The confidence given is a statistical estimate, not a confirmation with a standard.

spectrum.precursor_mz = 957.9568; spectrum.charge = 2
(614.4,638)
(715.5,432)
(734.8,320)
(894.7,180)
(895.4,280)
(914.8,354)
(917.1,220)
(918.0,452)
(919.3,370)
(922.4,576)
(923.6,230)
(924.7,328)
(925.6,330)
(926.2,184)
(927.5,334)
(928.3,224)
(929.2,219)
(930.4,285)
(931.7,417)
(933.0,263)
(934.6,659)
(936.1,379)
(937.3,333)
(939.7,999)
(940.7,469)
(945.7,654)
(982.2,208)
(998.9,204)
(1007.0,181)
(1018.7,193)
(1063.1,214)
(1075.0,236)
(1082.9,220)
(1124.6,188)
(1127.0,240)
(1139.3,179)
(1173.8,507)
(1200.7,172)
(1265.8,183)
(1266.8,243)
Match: EVENNGVEVETTPSPASR [0.60]
Neutral mass: 1913.899 Da
Assigned peaks: y6 = 614.4, y7 = 715.5, y9 = 945.7, y11 = 1173.8, b11 = 1200.7

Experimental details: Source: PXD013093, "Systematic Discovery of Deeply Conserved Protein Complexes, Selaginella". Material from Selaginella moellendorffii was analysed. Experimental condition: run type: fraction series; material: green tissue; extract: native protein extract, size exclusion chromatography; fraction: SEC fraction 05. The sample was digested using trypsin. The mass spectrometer was Orbitrap Fusion Lumos. MS2 resolution: low (0.5 m/z tolerance).